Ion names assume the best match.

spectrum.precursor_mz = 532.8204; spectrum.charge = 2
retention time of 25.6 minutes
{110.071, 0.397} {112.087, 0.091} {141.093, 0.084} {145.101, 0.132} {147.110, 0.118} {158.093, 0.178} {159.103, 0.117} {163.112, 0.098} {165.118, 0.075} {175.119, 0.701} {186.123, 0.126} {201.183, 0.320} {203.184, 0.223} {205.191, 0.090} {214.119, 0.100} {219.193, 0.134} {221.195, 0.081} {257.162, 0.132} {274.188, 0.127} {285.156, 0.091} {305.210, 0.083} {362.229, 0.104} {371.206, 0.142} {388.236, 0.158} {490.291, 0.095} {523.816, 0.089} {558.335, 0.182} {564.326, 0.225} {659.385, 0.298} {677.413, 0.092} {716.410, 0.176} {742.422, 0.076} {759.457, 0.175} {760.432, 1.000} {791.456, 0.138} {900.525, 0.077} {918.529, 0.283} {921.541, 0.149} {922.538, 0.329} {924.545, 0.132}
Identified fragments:
- 175.12: y1+ +R
- 274.19: y2+ +V
- 388.24: y3+ +N
- 558.34: y5+ +GI
- 659.39: y6+ +T
- 564.33: b3+ +(itraq8)-TTG
- 677.41: b4+ +I
- 791.46: b5+ +N
- 158.09: y1-NH3+
- 257.16: y2-NH3+
- 371.21: y3-NH3+
- 523.82: p-H2O++
- 285.16: int GIN
- 112.09: immonium R-NH3
Plausible peptides:
1) (itraq8)-TTGINVR (very high)
Error: -2.8 ppm | Share of listed intensity explained: 36% | Bonds covered: 6 of 6 | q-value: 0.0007 | Precursor neutral mass: 1063.626 Da | Residues the ladder does not order: none

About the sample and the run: The biological source of the sample is Capra hircus. Recorded for this sample: strain: Anhui white goat; material: ovary; itraq mix: prepubertal and pubertal ovaries. Proteins were proteolysed with trypsin. MS used: Q Exactive HF.